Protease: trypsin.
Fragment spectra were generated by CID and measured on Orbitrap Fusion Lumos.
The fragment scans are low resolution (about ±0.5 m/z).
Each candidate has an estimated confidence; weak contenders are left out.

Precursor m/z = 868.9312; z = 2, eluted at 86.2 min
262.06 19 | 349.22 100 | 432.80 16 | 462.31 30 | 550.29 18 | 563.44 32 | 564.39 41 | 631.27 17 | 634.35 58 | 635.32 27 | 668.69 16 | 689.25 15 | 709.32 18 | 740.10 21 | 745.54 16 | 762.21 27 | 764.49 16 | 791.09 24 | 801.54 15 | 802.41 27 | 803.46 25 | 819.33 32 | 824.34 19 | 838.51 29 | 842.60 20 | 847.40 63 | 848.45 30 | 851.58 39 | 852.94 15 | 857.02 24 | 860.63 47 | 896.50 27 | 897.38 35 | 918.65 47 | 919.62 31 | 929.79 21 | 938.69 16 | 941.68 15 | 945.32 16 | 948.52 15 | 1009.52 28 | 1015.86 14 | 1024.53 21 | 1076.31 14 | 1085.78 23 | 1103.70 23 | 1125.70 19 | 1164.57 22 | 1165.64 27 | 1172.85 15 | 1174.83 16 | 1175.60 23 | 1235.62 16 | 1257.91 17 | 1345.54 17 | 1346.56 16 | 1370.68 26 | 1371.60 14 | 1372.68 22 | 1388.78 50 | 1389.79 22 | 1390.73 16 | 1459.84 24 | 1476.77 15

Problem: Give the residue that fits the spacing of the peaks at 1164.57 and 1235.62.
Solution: The difference is 71.05, which corresponds to alanine (A), residue mass 71.04.

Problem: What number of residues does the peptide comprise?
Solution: The peptide is 17 residues long.

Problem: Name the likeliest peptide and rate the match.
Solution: AVETTADMANVATISSR
Estimated probability: 99%

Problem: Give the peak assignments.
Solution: 262.06 -> y2; 349.22 -> y3; 462.31 -> y4; 563.44 -> y5; 634.35 -> y6; 635.32 -> y6 M+1; 819.33 -> b8; 847.40 -> y8; 848.45 -> y8 M+1; 918.65 -> y9; 919.62 -> y9 M+1; 1103.70 -> b11; 1164.57 -> y11; 1235.62 -> y12; 1370.68 -> b14-H2O; 1371.60 -> b14-H2O M+1; 1388.78 -> b14; 1389.79 -> b14 M+1

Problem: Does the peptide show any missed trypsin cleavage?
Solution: No, none.

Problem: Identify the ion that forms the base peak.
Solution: m/z 349.22 is identified as y3, representing the last 3 residues (SSR), charge 1+.